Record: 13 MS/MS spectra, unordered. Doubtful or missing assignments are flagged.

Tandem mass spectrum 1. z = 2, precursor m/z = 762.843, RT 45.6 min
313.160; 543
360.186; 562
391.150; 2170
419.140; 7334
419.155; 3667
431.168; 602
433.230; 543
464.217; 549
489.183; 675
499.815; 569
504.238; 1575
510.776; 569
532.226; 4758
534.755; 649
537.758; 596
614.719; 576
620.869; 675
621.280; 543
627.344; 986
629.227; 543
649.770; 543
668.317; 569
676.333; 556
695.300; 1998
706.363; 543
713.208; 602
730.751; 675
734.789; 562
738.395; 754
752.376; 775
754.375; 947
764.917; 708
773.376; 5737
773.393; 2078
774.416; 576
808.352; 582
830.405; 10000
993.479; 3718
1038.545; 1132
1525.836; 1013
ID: C[Carbamidomethyl]Q[Ammonia-loss]FLYGPNVQC[Carbamidomethyl]R
ID confidence: 40%
Alternative assignments: something else, 60%
Marked peaks: 391.150: a3, 419.140: b3, 532.226: b4, 773.376: y6, 830.405: y7

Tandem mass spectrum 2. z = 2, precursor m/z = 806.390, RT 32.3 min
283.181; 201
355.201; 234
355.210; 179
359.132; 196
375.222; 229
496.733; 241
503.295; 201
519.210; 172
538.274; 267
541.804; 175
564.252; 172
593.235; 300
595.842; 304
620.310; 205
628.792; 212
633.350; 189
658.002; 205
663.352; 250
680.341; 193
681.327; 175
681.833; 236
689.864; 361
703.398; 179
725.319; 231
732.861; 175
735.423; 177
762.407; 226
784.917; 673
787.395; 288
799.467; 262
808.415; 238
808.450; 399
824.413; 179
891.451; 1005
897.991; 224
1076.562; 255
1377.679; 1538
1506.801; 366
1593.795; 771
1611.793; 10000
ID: SFWDGKSTAEDLQK
ID confidence: 55%
Alternative assignments: something else, 45%
Marked peaks: 593.235: b5, 680.341: y12-H2O++, 787.395: y7-NH3, 891.451: y8, 1076.562: y10, 1377.679: y12

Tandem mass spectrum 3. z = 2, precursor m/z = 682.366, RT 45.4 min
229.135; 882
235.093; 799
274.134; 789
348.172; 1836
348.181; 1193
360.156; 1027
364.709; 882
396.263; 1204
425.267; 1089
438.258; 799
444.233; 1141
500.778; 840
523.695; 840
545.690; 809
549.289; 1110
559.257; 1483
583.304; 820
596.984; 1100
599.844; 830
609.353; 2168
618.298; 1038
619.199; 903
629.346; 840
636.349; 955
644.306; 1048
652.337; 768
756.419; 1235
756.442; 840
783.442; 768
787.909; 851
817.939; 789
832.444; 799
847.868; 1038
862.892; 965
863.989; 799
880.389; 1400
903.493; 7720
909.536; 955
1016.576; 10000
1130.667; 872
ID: [Carbamidomethyl]-MPIKTQFIISE
ID confidence: 30%
Alternative assignments: MPIK[Carbamidomethyl]TQFIISE, 10%; something else, 60%
The fragments leave the site open.
Marked peaks, taking the likeliest candidate: 235.093: y2, 348.181: y3, 599.844: b10-H2O++, 756.419: b6, 903.493: b7, 1016.576: b8

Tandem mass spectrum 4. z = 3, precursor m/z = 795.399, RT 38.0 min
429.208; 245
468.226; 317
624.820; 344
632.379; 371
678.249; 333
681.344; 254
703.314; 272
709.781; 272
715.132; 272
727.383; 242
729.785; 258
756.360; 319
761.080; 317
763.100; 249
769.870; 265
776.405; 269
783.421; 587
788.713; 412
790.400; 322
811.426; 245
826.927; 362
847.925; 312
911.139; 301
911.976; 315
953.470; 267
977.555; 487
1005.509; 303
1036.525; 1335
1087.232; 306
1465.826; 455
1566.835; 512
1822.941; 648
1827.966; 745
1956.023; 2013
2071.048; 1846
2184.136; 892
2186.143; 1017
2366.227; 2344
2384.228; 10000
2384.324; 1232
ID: EAIDGAYVDK[Carbamidomethyl]KC[Carbamidomethyl]PFTGTVSIR
ID confidence: 15%
Alternative assignments: EAIDGAYVDKK[Carbamidomethyl]C[Carbamidomethyl]PFTGTVSIR, 15%; EAIDGAYVD[Carbamidomethyl]KKC[Carbamidomethyl]PFTGTVSIR, 5%; something else, 65%
The fragments leave the site open.
Marked peaks, taking the likeliest candidate: 429.208: b4, 632.379: y6, 783.421: y13++, 977.555: y9, 1827.966: y15, 1956.023: y17, 2071.048: y18, 2184.136: y19, 2384.228: parent

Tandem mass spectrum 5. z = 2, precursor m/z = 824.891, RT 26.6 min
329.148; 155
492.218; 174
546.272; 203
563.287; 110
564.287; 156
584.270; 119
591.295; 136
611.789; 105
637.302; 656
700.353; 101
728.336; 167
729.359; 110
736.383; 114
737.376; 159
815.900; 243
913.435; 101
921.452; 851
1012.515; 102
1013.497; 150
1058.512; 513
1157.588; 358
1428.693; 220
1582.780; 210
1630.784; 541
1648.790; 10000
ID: YGGVDVHGQVPSYDR
ID confidence: 90%
Marked peaks: 329.148: internal-GGVD, 492.218: b5, 546.272: b11-H2O++, 563.287: a6, 591.295: b6, 637.302: y5, 700.353: a7, 728.336: b7, 736.383: y6, 815.900: parent-H2O++, 913.435: b9, 921.452: y8, 1012.515: b10, 1058.512: y9, 1157.588: y10, 1428.693: y13, 1648.790: parent

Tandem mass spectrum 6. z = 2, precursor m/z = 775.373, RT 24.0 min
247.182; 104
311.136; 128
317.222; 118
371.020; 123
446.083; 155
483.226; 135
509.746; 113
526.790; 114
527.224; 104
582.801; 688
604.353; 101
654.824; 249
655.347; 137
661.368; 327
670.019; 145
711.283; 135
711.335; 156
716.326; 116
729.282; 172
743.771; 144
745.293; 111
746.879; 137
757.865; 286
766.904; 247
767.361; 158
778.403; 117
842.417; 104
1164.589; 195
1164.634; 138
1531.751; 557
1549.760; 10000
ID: GPSGSPWYGSD[Carbamidomethyl]RVK
ID confidence: 20%
Alternative assignments: GPSGSPWYGSDRVK[Carbamidomethyl], 5%; something else, 75%
The fragments leave the site open.
Marked peaks, taking the likeliest candidate: 483.226: b6, 582.801: y9++, 654.824: y11++, 661.368: y5, 746.879: y13++, 1164.589: y9, 1549.760: parent

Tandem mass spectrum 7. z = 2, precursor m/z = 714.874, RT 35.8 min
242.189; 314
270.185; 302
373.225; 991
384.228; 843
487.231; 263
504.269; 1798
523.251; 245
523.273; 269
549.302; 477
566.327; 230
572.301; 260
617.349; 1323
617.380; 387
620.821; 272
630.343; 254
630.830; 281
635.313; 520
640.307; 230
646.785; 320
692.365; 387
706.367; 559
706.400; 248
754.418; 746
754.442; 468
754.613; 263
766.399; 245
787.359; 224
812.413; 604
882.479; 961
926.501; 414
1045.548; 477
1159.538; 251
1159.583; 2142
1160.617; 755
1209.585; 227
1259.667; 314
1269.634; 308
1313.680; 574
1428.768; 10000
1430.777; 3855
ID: [Carbamidomethyl]-LVNYQHLMPTR
ID confidence: 70%
Alternative assignments: something else, 30%
Marked peaks: 242.189: a2, 270.185: b2, 373.225: y3, 384.228: b3, 487.231: y4-NH3, 504.269: y4, 523.273: y8++, 617.349: y5, 620.821: y10-H2O++, 706.367: parent-NH3++, 754.418: y6, 812.413: b6, 882.479: y7, 1045.548: y8, 1159.583: y9, 1428.768: parent

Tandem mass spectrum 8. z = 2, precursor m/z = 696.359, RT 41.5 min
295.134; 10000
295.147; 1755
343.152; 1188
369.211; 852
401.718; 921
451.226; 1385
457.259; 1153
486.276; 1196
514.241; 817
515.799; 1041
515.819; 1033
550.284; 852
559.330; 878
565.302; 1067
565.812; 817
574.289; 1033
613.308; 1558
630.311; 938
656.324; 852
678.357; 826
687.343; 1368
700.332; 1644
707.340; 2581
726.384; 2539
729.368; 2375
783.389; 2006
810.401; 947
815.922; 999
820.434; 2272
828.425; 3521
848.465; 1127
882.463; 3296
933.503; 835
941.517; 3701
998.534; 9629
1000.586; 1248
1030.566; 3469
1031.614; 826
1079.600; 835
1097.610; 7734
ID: SKPETGEVIGVFE
ID confidence: 40%
Alternative assignments: something else, 60%
Marked peaks: 295.134: y2, 451.226: y4, 687.343: parent-H2O++, 810.401: b8-H2O, 828.425: b8, 998.534: b10

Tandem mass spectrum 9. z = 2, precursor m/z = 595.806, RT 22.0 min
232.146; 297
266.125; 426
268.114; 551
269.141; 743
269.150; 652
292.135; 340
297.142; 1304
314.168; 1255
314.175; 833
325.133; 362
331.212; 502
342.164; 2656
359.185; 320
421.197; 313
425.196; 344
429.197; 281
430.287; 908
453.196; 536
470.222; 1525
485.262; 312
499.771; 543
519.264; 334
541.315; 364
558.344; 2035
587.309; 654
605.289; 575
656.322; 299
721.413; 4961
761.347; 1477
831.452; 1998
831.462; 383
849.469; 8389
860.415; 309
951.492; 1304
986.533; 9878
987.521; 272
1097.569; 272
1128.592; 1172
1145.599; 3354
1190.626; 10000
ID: [Carbamidomethyl]-FHQYQVVGR
ID confidence: 80%
Alternative assignments: FH[Carbamidomethyl]QYQVVGR, 5%; something else, 15%
The fragments leave the site open.
Marked peaks, taking the likeliest candidate: 232.146: y2, 292.135: internal-QY, 314.168: a2, 331.212: y3, 342.164: b2, 429.197: internal-HQY, 430.287: y4, 453.196: b3-NH3, 470.222: b3, 519.264: internal-QYQV, 541.315: y5-NH3, 558.344: y5, 721.413: y6, 761.347: b5, 849.469: y7, 860.415: b6, 986.533: y8, 1190.626: parent

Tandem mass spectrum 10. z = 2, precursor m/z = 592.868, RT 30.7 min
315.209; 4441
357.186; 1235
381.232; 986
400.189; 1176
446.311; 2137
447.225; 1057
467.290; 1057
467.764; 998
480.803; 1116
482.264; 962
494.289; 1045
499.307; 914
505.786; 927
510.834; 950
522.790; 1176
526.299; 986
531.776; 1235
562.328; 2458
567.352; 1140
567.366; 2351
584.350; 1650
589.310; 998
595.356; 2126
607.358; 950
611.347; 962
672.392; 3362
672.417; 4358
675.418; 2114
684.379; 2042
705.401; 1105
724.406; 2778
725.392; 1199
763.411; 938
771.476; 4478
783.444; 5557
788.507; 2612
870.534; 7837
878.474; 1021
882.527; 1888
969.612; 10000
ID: SKVVVPESVLK
ID confidence: 50%
Alternative assignments: something else, 50%
Marked peaks: 315.209: b3, 446.311: y4, 526.299: internal-PESVL, 584.350: parent-NH3++, 672.392: y6, 771.476: y7, 870.534: y8, 969.612: y9

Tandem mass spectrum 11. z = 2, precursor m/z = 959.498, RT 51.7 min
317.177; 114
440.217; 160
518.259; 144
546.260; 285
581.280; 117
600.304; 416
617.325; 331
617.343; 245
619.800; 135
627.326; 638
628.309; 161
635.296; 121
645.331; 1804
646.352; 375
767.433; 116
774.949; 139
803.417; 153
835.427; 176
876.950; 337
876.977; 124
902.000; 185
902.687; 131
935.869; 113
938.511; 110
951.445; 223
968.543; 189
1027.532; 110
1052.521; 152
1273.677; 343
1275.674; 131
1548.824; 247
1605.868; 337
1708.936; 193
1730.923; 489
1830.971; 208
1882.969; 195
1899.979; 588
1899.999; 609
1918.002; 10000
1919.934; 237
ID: STKDNVPLIDVTQHGFF
ID confidence: 90%
Marked peaks: 317.177: b3, 518.259: a5, 546.260: b5, 627.326: b6-H2O, 628.309: b6-NH3, 635.296: y5, 645.331: b6, 803.417: b15++, 835.427: y7, 876.950: b16++, 968.543: b9, 1273.677: y11, 1548.824: b14, 1605.868: b15, 1830.971: y16

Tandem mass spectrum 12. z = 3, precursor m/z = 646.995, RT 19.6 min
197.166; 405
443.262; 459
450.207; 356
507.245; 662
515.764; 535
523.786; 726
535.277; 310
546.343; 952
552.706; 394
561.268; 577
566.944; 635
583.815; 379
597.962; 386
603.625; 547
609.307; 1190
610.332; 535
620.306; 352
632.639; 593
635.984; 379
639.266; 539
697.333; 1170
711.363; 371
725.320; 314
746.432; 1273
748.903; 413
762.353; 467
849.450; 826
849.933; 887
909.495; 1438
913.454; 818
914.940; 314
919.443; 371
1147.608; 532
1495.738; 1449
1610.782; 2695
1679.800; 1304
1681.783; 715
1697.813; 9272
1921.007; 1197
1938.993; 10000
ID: LKSN[Deamidated]NYATHYAESVKGR
ID confidence: 45%
Alternative assignments: LKSNN[Deamidated]YATHYAESVKGR, 40%; something else, 15%
The fragments leave the site open.
Marked peaks, taking the likeliest candidate: 450.207: internal-NYAT, 507.245: b9-NH3++, 515.764: b9++, 523.786: y9++, 546.343: y5, 609.307: y16+++, 697.333: b12++, 746.432: y7, 909.495: y8, 913.454: y16++, 1147.608: y10, 1495.738: y13, 1610.782: y14, 1679.800: y15-H2O, 1697.813: y15, 1938.993: parent

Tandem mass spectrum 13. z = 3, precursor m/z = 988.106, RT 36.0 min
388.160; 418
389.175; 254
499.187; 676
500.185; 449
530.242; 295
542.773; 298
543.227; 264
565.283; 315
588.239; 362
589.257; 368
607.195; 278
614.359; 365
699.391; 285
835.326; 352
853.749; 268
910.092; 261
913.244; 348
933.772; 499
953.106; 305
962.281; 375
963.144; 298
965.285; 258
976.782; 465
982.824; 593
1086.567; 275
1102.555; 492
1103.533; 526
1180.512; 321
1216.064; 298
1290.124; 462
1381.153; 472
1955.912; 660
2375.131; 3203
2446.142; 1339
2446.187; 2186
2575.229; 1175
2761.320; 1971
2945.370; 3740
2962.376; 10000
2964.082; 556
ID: SNWEAGNTFTC[Carbamidomethyl]SVLHEGLHNHH[Carbamidomethyl]TEK
ID confidence: 10%
Alternative assignments: SNWEAGNTFTC[Carbamidomethyl]SVLHEGLHNH[Carbamidomethyl]HTEK, 10%; SNWEAGNTFTC[Carbamidomethyl]SVLHEGLH[Carbamidomethyl]NHHTEK, 10%; something else, 70%
The fragments leave the site open.
Marked peaks, taking the likeliest candidate: 388.160: b3, 499.187: b4-H2O, 500.185: b4-NH3, 565.283: y9++, 588.239: b5, 1381.153: y23++, 1955.912: y16, 2375.131: y20, 2446.142: y21

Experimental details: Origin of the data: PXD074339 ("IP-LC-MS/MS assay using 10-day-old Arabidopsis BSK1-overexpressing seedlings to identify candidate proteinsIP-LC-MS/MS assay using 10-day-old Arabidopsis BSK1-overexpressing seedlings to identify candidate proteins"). The specimen is from Arabidopsis thaliana. Experimental condition: material: seedlings; time: 10 days; extract: anti-GFP immunoprecipitation. Proteolytic enzyme: trypsin. Instrument: timsTOF Pro, CID.